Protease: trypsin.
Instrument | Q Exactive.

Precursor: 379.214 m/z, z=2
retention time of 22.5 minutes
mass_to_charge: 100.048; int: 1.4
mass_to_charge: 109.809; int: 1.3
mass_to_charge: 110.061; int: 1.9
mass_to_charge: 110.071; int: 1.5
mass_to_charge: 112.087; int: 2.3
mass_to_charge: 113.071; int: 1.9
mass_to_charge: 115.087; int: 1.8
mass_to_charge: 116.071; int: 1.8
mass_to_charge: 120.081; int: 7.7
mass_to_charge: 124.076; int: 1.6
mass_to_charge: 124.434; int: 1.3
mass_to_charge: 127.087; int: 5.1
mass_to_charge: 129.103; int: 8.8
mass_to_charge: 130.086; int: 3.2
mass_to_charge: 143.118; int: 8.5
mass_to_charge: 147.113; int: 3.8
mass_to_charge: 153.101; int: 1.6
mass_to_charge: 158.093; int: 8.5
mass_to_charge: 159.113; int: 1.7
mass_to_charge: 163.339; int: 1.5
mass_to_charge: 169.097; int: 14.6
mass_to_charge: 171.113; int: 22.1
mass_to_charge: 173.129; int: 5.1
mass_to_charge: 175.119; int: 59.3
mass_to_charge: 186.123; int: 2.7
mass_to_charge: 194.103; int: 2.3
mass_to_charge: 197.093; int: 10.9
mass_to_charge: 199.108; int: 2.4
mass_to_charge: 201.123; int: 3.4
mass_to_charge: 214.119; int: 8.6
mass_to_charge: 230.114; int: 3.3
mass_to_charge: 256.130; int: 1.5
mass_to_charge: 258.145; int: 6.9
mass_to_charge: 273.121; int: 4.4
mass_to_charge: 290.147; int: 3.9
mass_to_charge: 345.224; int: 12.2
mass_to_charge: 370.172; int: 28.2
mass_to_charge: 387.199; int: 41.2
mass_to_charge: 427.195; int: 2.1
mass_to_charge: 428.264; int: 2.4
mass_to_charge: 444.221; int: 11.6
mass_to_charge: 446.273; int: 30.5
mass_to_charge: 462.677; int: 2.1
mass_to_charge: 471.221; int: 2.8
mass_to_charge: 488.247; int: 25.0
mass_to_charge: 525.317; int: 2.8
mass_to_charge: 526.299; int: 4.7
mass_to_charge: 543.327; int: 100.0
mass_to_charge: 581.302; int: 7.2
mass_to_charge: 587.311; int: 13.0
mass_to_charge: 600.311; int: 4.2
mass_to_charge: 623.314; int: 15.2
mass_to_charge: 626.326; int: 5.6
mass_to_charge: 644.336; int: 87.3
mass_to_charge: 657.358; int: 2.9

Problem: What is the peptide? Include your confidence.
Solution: LGVTPDR 99%

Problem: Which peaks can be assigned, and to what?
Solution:
  644.336 y(6)
  175.119 y(1)
  387.199 y(3)
  370.172 y(3)-NH3
  488.247 y(4)
  171.113 b(2)
  587.311 y(5)
  143.118 a(2)
  158.093 y(1)-NH3
  258.145 int. GVT
  626.326 y(6)-H2O
  173.129 int. VT-CO
  273.121 y(2)-NH3
  290.147 y(2)
  201.123 int. VT
  471.221 y(4)-NH3
  199.108 int. TP
  112.087 imm R-NH3
  153.101 b(2)-H2O

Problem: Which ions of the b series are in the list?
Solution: b2.

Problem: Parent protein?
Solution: ornithine decarboxylase (TPE_1508, S6A023, Treponema pedis), residues 87 to 93.

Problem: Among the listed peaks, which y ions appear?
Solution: y1, y2, y3, y4, y5 and y6.

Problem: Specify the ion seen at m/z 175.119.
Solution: It is y(1) at m/z 175.119: the last residue (R), charge 1+.